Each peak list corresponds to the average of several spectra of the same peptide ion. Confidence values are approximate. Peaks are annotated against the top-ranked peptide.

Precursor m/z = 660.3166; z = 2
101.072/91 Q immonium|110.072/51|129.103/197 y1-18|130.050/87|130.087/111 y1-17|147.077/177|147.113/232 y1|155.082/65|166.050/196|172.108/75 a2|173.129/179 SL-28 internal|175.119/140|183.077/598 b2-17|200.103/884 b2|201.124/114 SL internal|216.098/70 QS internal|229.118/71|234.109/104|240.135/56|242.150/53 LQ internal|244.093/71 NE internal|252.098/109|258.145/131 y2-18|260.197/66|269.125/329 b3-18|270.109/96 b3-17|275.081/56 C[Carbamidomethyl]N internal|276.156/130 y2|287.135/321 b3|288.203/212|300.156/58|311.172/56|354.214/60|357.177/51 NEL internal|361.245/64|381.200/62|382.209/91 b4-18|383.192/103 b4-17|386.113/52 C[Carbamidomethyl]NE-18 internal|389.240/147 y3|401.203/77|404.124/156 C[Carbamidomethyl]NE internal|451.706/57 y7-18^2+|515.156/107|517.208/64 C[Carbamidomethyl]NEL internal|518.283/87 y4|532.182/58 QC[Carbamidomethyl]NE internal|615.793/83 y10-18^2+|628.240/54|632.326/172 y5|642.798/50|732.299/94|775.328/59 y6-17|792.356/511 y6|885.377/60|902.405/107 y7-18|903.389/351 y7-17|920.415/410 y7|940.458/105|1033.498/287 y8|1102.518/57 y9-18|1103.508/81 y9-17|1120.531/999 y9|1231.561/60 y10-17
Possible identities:
1. AQSLQC[Carbamidomethyl]NELEK, 0.99
PTMs: carbamidomethylation on C6
Formula: C53H90N16O21S
Calculated monoisotopic mass: 1318.6187 Da
Intensity explained: 78%
Order not fixed by the main ion series: A1-Q2

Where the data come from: The sample was obtained from Escherichia coli. Frag. method: HCD.